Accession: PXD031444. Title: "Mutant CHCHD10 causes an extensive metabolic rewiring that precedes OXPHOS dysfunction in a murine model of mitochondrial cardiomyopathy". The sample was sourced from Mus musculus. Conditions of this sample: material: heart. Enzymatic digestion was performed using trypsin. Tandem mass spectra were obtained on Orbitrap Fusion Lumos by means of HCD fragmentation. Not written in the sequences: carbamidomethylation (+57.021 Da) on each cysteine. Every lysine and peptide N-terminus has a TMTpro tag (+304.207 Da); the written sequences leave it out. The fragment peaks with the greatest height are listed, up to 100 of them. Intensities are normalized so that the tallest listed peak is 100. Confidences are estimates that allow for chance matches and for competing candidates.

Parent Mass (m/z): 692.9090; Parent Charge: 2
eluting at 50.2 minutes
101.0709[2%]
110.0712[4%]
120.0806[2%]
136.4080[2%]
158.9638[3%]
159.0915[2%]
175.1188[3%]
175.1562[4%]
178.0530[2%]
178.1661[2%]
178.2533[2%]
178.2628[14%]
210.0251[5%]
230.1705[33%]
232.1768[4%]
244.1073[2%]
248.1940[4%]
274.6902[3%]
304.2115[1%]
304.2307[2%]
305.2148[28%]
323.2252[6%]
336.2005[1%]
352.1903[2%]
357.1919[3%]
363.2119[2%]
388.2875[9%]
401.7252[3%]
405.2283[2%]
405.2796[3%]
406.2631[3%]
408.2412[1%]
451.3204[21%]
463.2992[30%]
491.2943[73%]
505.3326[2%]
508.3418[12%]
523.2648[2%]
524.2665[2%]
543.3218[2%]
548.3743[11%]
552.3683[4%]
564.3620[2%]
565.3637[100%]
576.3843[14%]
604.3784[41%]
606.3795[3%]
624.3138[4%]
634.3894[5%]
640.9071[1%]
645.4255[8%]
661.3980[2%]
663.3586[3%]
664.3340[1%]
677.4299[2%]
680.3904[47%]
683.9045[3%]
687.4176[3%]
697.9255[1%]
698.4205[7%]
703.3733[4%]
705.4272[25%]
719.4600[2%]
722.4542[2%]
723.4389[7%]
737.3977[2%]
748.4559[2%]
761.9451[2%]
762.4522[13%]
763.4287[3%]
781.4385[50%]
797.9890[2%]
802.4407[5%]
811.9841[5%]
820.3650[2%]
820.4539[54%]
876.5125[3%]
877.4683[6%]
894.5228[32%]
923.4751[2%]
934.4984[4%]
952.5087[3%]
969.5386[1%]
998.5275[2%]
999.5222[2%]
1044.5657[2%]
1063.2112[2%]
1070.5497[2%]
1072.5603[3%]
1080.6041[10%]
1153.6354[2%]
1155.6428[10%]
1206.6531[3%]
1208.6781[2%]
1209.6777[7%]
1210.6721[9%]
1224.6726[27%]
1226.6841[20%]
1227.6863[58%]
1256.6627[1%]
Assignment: FIDAS[-18.0106]NK
Match probability: 0.90
Modified residues: dehydration on S5 | Theoretical neutral mass: 1383.8007 Da | Error: +1.9 ppm | Explained intensity: 31% | Bond coverage: 5 of 6 | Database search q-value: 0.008 | Measured neutral mass: 1383.803 Da
What each peak is: b2 = 565.3637, b5 = 820.4539, b3 = 680.3904, tag ion = 305.2148, y4 = 705.4272, y1 = 451.3204, b5-H2O = 802.4407, y3 = 634.3894, b6 = 934.4984, precursor-H2O 2+ = 683.9045, y5-H2O 2+ = 401.7252, y4-H2O = 687.4176, F immonium = 120.0806